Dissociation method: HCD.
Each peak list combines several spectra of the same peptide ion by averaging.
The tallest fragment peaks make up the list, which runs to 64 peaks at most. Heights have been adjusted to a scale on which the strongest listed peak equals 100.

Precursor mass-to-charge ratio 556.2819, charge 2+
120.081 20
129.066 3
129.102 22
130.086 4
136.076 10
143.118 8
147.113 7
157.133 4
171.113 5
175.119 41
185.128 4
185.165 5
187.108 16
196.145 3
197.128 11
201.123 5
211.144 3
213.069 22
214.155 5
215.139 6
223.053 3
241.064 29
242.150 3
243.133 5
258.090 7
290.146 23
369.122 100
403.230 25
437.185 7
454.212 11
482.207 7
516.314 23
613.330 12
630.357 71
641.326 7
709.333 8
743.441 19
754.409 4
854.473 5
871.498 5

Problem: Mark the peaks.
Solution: y1 +R at 175.119 | y2 +D at 290.146 | y3 +I at 403.230 | y4 +L at 516.314 | y5 +N at 630.357 | y6 +I at 743.441 | y7 +Q at 871.498 | b2 +C[Pyro-carbamidomethyl]P at 241.064 | b3 +Q at 369.122 | b4 +I at 482.207 | b6 +NL at 709.333 | y5-NH3 at 613.330 | y7-NH3 at 854.473 | b2-H2O at 223.053 | a2 at 213.069 | a4 at 454.212 | internal QI-CO at 214.155 | internal QI at 242.150

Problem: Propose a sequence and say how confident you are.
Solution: C[Pyro-carbamidomethyl]PQINLIDR (confidence 99%)

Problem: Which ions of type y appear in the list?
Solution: y1, y2, y3, y4, y5, y6 and y7.

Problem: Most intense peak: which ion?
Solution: The peak at m/z 369.122 is b3: the first 3 residues (CPQ), charge 1+.

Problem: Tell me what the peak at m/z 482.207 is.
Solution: Ion: b4. m/z: 482.207. Corresponds to the first 4 residues (CPQI), charge 1+.